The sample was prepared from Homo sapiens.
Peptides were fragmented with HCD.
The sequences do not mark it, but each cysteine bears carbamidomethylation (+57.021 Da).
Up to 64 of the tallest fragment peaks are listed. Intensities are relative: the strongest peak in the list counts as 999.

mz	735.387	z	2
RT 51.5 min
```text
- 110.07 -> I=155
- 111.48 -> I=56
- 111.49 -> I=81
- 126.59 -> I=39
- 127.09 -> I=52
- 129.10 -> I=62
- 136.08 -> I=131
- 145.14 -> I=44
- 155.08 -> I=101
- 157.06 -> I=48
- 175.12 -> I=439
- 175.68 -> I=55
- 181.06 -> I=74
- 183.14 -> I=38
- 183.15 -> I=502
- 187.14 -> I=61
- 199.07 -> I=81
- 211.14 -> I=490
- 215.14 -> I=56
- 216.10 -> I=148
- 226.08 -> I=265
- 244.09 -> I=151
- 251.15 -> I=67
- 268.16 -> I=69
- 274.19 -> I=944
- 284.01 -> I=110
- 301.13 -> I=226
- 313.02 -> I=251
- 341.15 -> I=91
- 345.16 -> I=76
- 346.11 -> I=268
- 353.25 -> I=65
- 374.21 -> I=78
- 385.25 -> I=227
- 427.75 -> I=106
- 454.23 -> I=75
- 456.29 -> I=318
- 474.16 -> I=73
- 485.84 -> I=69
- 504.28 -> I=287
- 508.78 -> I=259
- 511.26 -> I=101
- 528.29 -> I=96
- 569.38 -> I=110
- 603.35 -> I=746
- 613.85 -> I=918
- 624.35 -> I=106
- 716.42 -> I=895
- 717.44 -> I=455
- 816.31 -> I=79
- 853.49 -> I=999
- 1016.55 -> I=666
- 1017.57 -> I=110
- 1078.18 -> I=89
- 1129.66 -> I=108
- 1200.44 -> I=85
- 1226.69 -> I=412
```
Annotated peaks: y1 175.12, y2 274.19, y4 504.28, y5 603.35, y6 716.42, y7 853.49, y8 1016.55, y8(2+) 508.78, y10 1226.69, y10(2+) 613.85, b2 244.09, b3 341.15, b4 454.23, b2-H2O 226.08, a2 216.10, internal PL-CO 183.15, internal PL 211.14, internal HL 251.15, internal PLY 374.21, internal PLYH 511.26, internal PLYHL 624.35, imm H 110.07, imm Y 136.08
Peptide: NEPLYHLVTEVR - near certain
Explained intensity: 70%
Cleavages seen: 9 of 11
Protein match: Prolactin (PRL, P01236)
Protein positions: 120-131